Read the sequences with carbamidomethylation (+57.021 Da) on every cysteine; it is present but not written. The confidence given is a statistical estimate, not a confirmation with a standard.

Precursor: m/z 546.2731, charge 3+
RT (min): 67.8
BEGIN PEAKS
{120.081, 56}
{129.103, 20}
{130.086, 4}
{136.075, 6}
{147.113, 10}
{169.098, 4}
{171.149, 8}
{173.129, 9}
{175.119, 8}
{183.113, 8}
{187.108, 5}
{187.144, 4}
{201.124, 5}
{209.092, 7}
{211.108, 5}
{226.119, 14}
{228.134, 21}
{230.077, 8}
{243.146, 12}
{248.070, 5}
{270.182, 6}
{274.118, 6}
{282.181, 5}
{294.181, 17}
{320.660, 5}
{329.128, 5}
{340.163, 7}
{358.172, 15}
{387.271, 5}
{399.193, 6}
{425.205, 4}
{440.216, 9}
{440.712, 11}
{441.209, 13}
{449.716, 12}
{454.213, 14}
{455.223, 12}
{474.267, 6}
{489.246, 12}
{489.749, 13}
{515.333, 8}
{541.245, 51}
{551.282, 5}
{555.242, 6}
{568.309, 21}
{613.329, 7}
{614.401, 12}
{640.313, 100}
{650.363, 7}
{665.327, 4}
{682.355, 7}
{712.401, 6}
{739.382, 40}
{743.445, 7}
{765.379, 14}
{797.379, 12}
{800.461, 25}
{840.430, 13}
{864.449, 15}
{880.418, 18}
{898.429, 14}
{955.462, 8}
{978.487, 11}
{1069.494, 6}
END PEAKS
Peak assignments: Imm-F (120.08), y1-H2O (129.10), y1-NH3 (130.09), y1 (147.11), int. VS-H2O (169.10), int. TV-CO (173.13), int. TV-H2O (183.11), int. VS (187.11), int. TV (201.12), b2-NH3 (226.12), int. LN (228.13), int. ND (230.08), b2 (243.15), int. SC (248.07), y2 (294.18), y5^2 (320.66), b3-H2O (340.16), b3 (358.17), b7^2 (399.19), int. DPLN (440.22), b8-H2O^2 (440.71), b8-NH3^2 (441.21), b8^2 (449.72), y3 (454.21), b4 (455.22), y4 (541.25), b5-NH3 (551.28), b5 (568.31), y5 (640.31), b6-NH3 (665.33), b6 (682.36), y6 (739.38), b7 (797.38), y7 (840.43), b8-H2O (880.42), b8 (898.43), y8 (955.46), y9 (1069.49)
Sequence: NKDPLNDTVVSCFK
Assignment confidence: 99%
Modified residues: only the fixed ones
Calculated mass: 1635.7927 Da
Precursor error: +2.9 ppm
Intensity explained: 74%
Backbone bonds with an ion: 12 of 13
From protein: Unc-54 (WBGene00117763, A0A2A6B7G8)
Residues: 601-614
Neutral mass: 1635.797 Da
Order taken from the database: N1-K2

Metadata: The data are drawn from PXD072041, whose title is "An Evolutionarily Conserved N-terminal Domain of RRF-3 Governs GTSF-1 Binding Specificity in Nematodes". The study covers Caenorhabditis briggsae and Pristionchus pacificus. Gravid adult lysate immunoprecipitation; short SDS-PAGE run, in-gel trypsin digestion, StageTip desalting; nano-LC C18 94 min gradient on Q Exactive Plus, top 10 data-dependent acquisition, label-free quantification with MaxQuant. Recorded for this sample: material: whole animals (gravid adults); genotype: wild type; treatment: IgG control (rabbit IgG); time: adult; extract: immunoprecipitation. Digested with trypsin. Data were collected with HCD fragmentation on Q Exactive Plus.